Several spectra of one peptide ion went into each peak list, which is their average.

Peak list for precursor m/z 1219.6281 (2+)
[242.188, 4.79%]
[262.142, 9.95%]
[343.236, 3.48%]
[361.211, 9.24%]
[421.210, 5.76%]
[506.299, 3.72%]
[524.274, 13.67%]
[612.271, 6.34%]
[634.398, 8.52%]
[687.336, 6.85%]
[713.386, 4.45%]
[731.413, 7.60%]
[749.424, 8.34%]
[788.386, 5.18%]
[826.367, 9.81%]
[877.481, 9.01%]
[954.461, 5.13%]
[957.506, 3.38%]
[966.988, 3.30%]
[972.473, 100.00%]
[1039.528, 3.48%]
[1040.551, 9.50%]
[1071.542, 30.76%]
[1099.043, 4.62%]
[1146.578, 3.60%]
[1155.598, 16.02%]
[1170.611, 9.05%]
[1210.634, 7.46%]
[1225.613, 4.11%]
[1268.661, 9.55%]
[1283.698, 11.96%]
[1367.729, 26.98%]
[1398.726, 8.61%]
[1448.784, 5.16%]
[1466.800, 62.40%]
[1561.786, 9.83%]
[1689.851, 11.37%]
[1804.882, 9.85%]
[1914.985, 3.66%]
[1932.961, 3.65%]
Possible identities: {"LKTYKDGAYDLVVPSTYYVDK": "99%"}
Elemental formula: C114H172N24O35
Theoretical neutral mass: 2437.2417 Da
Bonds covered: 17 of 20
Source protein: Spermidine/putrescine-binding periplasmic protein (potD, P0AFK9)
Protein positions: 69-89
Taxon: Escherichia coli
Annotation:
242.19 b(2)
262.14 y(2)
343.24 b(3)
361.21 y(3)
506.30 b(4)
524.27 y(4)
612.27 internal-PSTYY
634.40 b(5)
687.34 y(5)
731.41 b(6)-H2O
749.42 b(6)
788.39 y(6)
877.48 b(8)
954.46 y(8)-H2O
966.99 y(17)(2+)
972.47 y(8)
1039.53 b(18)(2+)
1040.55 b(9)
1071.54 y(9)
1099.04 y(19)(2+)
1146.58 b(20)(2+)
1170.61 y(10)
1210.63 precursor-H2O(2+)
1268.66 b(11)
1283.70 y(11)
1367.73 b(12)
1398.73 y(12)
1448.78 b(13)-H2O
1466.80 b(13)
1561.79 y(13)
1689.85 y(15)
1804.88 y(16)
1914.99 b(17)
1932.96 y(17)

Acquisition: Sample: Escherichia coli. Fragmentation was done with HCD.